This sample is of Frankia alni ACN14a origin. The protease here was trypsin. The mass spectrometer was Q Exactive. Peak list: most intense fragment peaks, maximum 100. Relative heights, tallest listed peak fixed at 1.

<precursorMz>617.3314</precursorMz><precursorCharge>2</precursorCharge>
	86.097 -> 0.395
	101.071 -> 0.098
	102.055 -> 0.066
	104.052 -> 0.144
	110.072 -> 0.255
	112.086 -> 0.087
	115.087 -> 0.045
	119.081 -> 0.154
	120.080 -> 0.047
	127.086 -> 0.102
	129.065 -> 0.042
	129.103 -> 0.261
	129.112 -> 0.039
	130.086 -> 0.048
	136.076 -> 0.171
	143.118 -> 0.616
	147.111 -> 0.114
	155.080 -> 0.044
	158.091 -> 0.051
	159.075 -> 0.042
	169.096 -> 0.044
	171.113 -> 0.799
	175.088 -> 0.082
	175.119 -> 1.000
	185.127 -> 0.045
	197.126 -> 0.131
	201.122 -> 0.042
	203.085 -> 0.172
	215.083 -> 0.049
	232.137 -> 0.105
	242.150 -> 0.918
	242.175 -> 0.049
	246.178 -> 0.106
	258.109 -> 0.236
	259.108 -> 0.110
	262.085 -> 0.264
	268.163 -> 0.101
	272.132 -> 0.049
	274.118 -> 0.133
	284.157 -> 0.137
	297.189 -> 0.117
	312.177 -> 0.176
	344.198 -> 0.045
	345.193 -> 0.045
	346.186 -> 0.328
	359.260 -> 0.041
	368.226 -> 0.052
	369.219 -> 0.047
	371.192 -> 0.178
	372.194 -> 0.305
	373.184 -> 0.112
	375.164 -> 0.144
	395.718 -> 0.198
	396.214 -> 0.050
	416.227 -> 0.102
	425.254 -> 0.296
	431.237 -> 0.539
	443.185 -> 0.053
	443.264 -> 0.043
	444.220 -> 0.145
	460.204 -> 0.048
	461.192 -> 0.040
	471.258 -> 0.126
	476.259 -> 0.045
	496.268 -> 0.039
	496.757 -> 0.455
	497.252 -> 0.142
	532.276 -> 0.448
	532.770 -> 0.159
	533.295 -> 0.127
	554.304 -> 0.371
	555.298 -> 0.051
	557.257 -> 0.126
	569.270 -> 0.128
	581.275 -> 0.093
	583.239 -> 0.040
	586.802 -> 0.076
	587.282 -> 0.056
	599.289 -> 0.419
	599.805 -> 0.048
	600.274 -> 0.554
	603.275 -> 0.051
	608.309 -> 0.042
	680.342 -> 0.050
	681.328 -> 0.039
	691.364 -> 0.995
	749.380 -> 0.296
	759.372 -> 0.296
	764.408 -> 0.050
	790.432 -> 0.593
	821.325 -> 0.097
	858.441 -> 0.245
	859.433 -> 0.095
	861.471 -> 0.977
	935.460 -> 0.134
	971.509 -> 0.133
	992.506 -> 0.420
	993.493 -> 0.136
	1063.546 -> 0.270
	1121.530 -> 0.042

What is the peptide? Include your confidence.
GLAMAVHELHR
Match confidence: near certain, 99%
Alternative assignments: none close

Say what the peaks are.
{"175.119": "y1+", "312.177": "y2+", "554.304": "y4+", "691.364": "y5+", "346.186": "y5++", "790.432": "y6+", "395.718": "y6++", "861.471": "y7+", "431.237": "y7++", "992.506": "y8+", "496.757": "y8++", "1063.546": "y9+", "532.276": "y9++", "171.113": "b2+", "242.150": "b3+", "158.091": "y1-NH3+", "143.118": "a2+", "175.088": "AM-CO internal", "185.127": "LA internal", "203.085": "AM internal", "86.097": "imm L/I", "102.055": "imm E", "104.052": "imm M", "110.072": "imm H", "112.086": "imm R-NH3", "129.112": "imm R"}

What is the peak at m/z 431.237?
The m/z 431.237 peak is y7++, meaning the last 7 residues (AVHELHR), charge 2+.